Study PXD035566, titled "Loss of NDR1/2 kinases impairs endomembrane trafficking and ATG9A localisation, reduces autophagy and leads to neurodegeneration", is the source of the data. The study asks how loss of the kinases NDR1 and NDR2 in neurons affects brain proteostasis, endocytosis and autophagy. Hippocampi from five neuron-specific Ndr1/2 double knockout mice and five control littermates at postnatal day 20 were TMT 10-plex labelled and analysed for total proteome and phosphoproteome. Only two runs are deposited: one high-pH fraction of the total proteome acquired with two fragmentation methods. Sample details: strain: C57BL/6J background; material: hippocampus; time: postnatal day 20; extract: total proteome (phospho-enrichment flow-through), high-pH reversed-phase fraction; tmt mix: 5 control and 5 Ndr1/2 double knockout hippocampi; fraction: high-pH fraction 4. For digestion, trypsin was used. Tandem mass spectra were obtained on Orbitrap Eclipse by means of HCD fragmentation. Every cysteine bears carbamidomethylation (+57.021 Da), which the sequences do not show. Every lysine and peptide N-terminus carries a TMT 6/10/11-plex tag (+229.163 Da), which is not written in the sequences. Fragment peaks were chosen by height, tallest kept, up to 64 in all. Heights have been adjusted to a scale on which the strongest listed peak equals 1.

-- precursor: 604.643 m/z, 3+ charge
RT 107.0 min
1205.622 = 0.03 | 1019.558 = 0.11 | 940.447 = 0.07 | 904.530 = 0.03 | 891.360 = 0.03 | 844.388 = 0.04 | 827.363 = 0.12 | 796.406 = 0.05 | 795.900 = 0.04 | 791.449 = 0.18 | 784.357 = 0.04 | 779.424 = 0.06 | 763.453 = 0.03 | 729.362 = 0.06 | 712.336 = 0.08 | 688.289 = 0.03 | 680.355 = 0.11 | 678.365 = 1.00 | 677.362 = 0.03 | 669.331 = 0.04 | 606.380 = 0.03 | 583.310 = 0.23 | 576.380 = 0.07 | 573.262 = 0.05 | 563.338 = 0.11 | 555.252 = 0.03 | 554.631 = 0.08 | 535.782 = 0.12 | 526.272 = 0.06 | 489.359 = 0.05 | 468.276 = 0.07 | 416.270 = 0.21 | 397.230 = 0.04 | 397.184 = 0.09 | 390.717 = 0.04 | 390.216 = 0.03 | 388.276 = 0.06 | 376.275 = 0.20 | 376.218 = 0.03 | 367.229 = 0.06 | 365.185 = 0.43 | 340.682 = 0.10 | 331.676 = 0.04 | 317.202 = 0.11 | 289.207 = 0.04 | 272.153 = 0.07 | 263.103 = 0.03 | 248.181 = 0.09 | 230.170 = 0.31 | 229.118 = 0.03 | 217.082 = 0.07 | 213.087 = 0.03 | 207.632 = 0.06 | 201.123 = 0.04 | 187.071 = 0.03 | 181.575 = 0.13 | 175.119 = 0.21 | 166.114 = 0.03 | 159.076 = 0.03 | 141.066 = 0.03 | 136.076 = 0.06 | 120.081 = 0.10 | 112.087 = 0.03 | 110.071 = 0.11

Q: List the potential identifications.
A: SVFDILDGEEM[Oxidation]RR 99%

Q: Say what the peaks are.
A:
b4 678.365
y6-CH4SO++ 365.185
whole tag 230.170
prec-CH4SO+++ 583.310
y1 175.119
b2 416.270
b5 791.449
b7 1019.558
b1 317.202
b3 563.338
F immonium 120.081
y6++ 397.184
y6-CH4SO 729.362
a2 388.276
y7-CH4SO 844.388
a1 289.207
b6 904.530
a5 763.453
b9 1205.622
y2++ 166.114
y7-NH3 891.360
R-NH3 immonium 112.087